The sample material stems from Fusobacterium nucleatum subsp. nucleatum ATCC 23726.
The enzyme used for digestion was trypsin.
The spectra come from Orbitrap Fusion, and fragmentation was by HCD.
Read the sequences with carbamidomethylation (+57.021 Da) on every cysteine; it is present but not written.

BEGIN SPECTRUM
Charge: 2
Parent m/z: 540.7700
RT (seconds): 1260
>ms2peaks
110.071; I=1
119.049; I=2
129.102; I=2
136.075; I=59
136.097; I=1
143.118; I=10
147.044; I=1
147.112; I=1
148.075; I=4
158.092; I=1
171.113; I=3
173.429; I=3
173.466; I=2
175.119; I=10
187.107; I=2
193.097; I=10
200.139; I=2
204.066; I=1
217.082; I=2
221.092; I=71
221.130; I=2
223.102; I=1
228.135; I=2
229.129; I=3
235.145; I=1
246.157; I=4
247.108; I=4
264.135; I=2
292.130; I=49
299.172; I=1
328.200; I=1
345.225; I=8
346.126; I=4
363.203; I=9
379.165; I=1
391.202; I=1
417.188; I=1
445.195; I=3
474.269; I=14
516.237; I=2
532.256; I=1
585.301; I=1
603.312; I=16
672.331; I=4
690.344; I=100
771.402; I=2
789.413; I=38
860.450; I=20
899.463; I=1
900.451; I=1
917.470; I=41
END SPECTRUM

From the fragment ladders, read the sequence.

With m/z 540.7700 and charge 2+, the precursor has a neutral mass of 1079.525 Da.

y ladder, read from the C-terminal end, beginning with water plus a proton (19.018):
y1 175.119: +156.101 = R
y2 246.157: +71.038 = A
y3 345.225: +99.068 = V
y4 474.269: +129.044 = E
y5 603.312: +129.043 = E
y6 690.344: +87.032 = S
y7 789.413: +99.069 = V
y8 860.450: +71.037 = A
y9 917.470: +57.020 = G
Subtract the last y ion from the whole peptide (MH+): 163.06 = Y

b ions, from the N-terminus, starting at a proton (1.007):
b2 221.092: +220.085 = a gap that could be G + Y
b3 292.130: +71.038 = A
b4 391.202: +99.072 = V

The assignment is YGAVSEEVAR, and calculation gives its mass as 1079.525 Da.

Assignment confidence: 99%
Explained peaks: y1 +R = 175.12, y2 +A = 246.16, y3 +V = 345.23, y4 +E = 474.27, y5 +E = 603.31, y6 +S = 690.34, y7 +V = 789.41, y8 +A = 860.45, y9 +G = 917.47, b2 +YG = 221.09, b3 +A = 292.13, b4 +V = 391.20, y1-17 = 158.09, y2-17 = 229.13, y3-17 = 328.20, y5-18 = 585.30, y6-18 = 672.33, y7-18 = 771.40, y9-18 = 899.46, y9-17 = 900.45, a2 = 193.10, a3 = 264.14, a4 = 363.20, precursor-17(2+) = 532.26, internal AV-28 = 143.12, internal AV = 171.11, internal VS = 187.11, internal SE = 217.08, internal GAV = 228.14, internal SEE = 346.13, internal VSEE = 445.20, Y immonium = 136.08